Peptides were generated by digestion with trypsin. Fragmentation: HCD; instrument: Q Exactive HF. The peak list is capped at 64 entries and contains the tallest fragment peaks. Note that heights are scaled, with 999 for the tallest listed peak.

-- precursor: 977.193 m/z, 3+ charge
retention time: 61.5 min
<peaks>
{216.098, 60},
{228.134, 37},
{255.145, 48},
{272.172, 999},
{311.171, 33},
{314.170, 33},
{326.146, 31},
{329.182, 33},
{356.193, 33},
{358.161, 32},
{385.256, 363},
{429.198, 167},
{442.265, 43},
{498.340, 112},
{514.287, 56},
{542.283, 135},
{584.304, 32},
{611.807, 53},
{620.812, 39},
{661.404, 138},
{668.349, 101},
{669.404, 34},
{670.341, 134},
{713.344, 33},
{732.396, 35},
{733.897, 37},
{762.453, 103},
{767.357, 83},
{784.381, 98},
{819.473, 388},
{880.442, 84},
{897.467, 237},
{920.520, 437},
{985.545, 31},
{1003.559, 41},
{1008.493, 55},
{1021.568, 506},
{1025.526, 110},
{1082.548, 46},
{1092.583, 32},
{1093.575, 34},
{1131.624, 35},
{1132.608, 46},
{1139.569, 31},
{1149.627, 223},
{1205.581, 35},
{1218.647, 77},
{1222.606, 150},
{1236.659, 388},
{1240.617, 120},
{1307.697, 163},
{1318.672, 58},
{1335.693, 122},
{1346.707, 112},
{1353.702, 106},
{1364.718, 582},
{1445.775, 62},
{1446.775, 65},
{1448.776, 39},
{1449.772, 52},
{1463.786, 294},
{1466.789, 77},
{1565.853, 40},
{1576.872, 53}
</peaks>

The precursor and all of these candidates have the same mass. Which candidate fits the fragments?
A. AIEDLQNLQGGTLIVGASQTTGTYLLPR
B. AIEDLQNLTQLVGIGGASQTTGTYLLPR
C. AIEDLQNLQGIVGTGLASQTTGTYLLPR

Selected: A, AIEDLQNLQGGTLIVGASQTTGTYLLPR. Matched fragment ions of the b and y series: 28 for A, 19 for B and 19 for C.

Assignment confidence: firm, 99%
Peak identities: y2 +PR (272.172), y3 +L (385.256), y4 +L (498.340), y5 +Y (661.404), y6 +T (762.453), y7 +G (819.473), y8 +T (920.520), y9 +T (1021.568), y10 +Q (1149.627), y11 +S (1236.659), y12 +A (1307.697), y13 +G (1364.718), y14 +V (1463.786), y14^2+ (732.396), y15 +I (1576.872), b3 +AIE (314.170), b4 +D (429.198), b5 +L (542.283), b6 +Q (670.341), b7 +N (784.381), b8 +L (897.467), b9 +Q (1025.526), b10 +G (1082.548), b11 +G (1139.569), b12 +T (1240.617), b13 +L (1353.702), b14 +I (1466.789), b15 +V (1565.853), y2-NH3 (255.145), y9-H2O (1003.559), y10-H2O (1131.624), y10-NH3 (1132.608), y11-H2O (1218.647), y13-H2O (1346.707), y14-H2O (1445.775), b7-NH3 (767.357), b8-NH3 (880.442), b9-NH3 (1008.493), b12-H2O (1222.606), b13-H2O (1335.693), b14-H2O (1448.776), b14-NH3 (1449.772), a5 (514.287), internal SQ (216.098), internal NL (228.134), internal GGTL (329.182), internal LQN (356.193), internal IED (358.161), y14-H2O M+1 (1446.775)